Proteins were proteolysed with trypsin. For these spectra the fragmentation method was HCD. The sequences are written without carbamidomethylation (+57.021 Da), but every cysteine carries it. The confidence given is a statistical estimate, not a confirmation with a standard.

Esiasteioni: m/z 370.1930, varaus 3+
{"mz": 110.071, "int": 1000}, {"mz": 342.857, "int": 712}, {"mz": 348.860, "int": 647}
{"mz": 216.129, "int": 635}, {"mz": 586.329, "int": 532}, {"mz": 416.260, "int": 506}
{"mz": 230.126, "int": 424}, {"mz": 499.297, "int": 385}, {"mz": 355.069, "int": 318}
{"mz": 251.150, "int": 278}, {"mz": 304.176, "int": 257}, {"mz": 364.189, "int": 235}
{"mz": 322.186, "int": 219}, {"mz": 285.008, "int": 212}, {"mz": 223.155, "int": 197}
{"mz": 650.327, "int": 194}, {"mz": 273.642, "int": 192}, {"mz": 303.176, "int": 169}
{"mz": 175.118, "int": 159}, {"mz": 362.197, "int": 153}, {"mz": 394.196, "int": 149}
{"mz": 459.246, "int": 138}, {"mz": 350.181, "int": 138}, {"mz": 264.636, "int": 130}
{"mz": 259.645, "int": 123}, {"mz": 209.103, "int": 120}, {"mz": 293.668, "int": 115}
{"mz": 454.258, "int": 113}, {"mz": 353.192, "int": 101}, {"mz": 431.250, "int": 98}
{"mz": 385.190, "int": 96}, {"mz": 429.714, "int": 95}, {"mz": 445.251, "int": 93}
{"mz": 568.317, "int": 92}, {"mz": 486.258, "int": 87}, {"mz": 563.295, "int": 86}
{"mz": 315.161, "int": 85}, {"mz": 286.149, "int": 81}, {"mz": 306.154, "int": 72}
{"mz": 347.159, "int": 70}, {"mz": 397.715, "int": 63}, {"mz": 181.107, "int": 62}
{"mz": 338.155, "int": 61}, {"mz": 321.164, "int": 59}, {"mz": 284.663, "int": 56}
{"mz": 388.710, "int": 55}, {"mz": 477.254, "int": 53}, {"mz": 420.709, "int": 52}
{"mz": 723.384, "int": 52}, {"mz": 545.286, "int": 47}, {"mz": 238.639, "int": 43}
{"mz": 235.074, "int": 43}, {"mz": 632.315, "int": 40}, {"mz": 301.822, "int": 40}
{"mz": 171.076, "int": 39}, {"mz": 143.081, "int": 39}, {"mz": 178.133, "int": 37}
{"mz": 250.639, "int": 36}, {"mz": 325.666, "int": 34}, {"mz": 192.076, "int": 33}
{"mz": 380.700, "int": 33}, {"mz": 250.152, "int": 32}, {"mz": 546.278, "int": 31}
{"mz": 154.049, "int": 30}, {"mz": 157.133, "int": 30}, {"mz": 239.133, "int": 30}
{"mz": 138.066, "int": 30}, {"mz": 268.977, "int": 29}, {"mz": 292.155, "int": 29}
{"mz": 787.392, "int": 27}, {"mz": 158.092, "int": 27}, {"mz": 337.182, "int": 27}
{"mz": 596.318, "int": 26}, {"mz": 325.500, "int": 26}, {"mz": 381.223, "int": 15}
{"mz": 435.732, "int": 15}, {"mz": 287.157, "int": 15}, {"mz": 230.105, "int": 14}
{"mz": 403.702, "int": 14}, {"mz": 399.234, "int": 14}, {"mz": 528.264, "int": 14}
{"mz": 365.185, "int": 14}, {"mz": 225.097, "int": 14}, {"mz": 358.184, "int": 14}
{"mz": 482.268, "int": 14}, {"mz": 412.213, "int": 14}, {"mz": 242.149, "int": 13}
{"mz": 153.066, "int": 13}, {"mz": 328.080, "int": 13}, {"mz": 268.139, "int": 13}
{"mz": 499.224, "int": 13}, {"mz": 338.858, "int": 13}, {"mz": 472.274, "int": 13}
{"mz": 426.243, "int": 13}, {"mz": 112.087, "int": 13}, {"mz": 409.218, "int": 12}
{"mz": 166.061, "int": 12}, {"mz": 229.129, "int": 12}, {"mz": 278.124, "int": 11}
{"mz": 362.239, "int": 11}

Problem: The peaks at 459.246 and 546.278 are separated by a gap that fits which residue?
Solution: Gap: 87.032 | Match: serine (S) | Residue mass: 87.032

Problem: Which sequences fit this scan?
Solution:
1) HLAHSM(ox)LQR - 0.99

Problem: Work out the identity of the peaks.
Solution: 110.071 is imm(H) | 348.860 is precursor-CH4SO 3+ | 586.329 is y5-CH4SO | 416.260 is y3 | 230.126 is b4 2+ | 499.297 is y4-CH4SO | 251.150 is b2 | 304.176 is b3-H2O | 364.189 is precursor-H2O 3+ | 322.186 is b3 | 223.155 is a2 | 650.327 is y5 | 273.642 is b5 2+ | 303.176 is y2 | 175.118 is y1 | 362.197 is y6-CH4SO 2+ | 394.196 is y6 2+ | 459.246 is b4 | 264.636 is b5-H2O 2+ | 209.103 is internal AH | 293.668 is y5-CH4SO 2+ | 454.258 is y8-CH4SO 2+ | 431.250 is a4 | 385.190 is y6-H2O 2+ | 429.714 is y7 2+ | 486.258 is y8 2+ | 563.295 is y4 | 286.149 is y2-NH3 | 347.159 is b6 2+ | 397.715 is y7-CH4SO 2+ | 181.107 is internal AH-CO | 338.155 is b6-H2O 2+ | 477.254 is y8-H2O 2+ | 420.709 is y7-H2O 2+ | 723.384 is y6-CH4SO | 545.286 is y4-H2O | 235.074 is internal SM(ox) | 632.315 is y5-H2O | 325.666 is y5 2+ | 546.278 is b5 | 787.392 is y6 | 158.092 is y1-NH3 | 403.702 is b7 2+ | 399.234 is y3-NH3 | 528.264 is b5-H2O | 225.097 is internal HS | 242.149 is internal LQ | 112.087 is imm(R-NH3) | 409.218 is internal LAHS

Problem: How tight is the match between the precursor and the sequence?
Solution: Theoretical m/z = 370.1942, thus error = -3.2 ppm.

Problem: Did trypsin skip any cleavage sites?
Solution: None were missed.